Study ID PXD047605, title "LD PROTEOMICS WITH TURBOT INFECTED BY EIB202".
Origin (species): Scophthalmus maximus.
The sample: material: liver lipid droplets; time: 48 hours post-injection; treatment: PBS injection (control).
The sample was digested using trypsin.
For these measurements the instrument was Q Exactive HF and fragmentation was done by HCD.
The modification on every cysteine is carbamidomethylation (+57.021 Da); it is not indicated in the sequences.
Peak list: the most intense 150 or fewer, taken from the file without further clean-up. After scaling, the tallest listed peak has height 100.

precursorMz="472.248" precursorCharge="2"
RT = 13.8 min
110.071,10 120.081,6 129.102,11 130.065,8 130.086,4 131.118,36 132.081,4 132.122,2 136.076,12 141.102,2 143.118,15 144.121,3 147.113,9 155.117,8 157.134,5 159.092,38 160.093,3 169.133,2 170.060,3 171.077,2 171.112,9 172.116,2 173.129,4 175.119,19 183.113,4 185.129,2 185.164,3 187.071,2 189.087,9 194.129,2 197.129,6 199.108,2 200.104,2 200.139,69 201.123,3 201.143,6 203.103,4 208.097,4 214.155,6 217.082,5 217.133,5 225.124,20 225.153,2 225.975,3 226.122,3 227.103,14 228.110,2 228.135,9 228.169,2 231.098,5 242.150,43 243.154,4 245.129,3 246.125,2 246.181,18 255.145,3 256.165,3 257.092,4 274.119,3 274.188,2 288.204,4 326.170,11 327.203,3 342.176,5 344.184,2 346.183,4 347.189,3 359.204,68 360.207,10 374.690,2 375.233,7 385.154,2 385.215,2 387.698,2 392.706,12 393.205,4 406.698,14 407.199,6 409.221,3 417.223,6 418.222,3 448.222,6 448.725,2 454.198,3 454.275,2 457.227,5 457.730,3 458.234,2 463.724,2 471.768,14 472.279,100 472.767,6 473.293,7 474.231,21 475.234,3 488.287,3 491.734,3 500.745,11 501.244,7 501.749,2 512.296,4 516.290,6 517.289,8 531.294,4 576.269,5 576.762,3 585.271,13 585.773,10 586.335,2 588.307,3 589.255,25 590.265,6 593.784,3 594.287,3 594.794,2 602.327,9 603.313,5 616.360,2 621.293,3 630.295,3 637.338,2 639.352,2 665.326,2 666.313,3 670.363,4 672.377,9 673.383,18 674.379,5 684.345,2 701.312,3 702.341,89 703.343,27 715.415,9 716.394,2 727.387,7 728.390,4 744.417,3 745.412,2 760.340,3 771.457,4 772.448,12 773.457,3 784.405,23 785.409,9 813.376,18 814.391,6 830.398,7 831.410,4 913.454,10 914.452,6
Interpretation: LQLDDPSR
Chance of being right: 0.99
Formula: C39H66N12O15; Theoretical neutral mass: 942.4771 Da; Explained intensity: 30%; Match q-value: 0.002; Measured neutral mass: 942.481 Da; Stretches of unproven order: P6-S7
Peaks accounted for:
175.12 y1
359.20 y3
474.23 y4
589.26 y5
702.34 y6
830.40 y7
242.15 b2
342.18 y3-NH3
813.38 y7-NH3
406.70 y7-H2O^2
225.12 b2-NH3
214.16 a2
243.15 b2 13C
360.21 y3 13C
407.20 y7-H2O^2 13C
475.23 y4 13C
703.34 y6 13C
Apparently also in the isolation window: AVVGVVAGGGR, charge 2, m/z 471.28; its peaks: b2 171.11, b4 327.20, y4 346.18, y5 417.22, y6 516.29, y8 672.38